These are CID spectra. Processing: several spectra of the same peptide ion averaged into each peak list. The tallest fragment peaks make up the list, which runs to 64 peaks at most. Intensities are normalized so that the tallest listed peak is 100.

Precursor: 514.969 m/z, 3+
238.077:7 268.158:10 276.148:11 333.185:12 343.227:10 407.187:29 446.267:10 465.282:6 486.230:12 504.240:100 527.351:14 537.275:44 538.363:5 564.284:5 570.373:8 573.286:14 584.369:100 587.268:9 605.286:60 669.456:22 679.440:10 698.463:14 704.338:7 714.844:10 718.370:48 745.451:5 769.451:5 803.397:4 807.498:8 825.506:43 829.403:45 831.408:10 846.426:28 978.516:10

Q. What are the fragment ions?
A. 276.148 -> y2; 407.187 -> y3; 504.240 -> y4; 605.286 -> y5; 718.370 -> y6; 846.426 -> y7; 343.227 -> b3; 527.351 -> b5; 584.369 -> b6; 825.506 -> b8; 486.230 -> y4-H2O; 587.268 -> y5-H2O; 829.403 -> y7-NH3; 679.440 -> b7-H2O; 807.498 -> b8-H2O

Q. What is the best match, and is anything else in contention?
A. KLTALGLQITPMEK
Estimated confidence: 99%
Next best: none found

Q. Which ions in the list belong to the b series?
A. b3, b5, b6 and b8.